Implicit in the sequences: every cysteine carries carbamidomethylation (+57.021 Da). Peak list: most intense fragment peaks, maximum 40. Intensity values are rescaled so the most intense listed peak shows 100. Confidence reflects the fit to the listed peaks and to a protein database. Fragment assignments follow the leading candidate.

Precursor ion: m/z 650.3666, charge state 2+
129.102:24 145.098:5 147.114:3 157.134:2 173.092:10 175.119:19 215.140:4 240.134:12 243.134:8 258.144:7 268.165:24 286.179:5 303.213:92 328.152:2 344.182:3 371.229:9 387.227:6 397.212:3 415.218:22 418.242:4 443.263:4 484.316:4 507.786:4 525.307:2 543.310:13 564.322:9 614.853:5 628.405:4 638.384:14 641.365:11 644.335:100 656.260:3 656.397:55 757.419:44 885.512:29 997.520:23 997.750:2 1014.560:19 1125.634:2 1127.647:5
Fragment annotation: 175.119: y1; 303.213: y2; 418.242: y3; 644.335: y5; 757.419: y6; 885.512: y7; 443.263: y7++; 1014.560: y8; 507.786: y8++; 1127.647: y9; 564.322: y9++; 614.853: y10++; 173.092: b2; 286.179: b3; 415.218: b4; 543.310: b5; 656.397: b6; 997.520: b9; 1125.634: b10; 268.165: b3-H2O; 397.212: b4-H2O; 525.307: b5-H2O; 638.384: b6-H2O; 145.098: a2; 387.227: a4; 628.405: a6; 641.365: parent-H2O++; 215.140: internal TL; 240.134: internal EK-H2O; 243.134: internal LE; 258.144: internal EK; 344.182: internal TLE; 371.229: internal LEK; 484.316: internal LEKI
ID: ATLEKIPEDKR [confident, 99%]
PTMs: none
Formula: C56H98N16O19
Theoretical neutral mass: 1298.7194 Da
Matched intensity: 94%
Bonds covered: 9 of 10
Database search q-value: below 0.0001
Residues whose order the peaks leave open: P7-E8

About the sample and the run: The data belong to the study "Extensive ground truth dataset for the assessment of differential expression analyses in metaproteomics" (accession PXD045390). Proteolysis: trypsin. These are HCD spectra acquired on Orbitrap Exploris 480.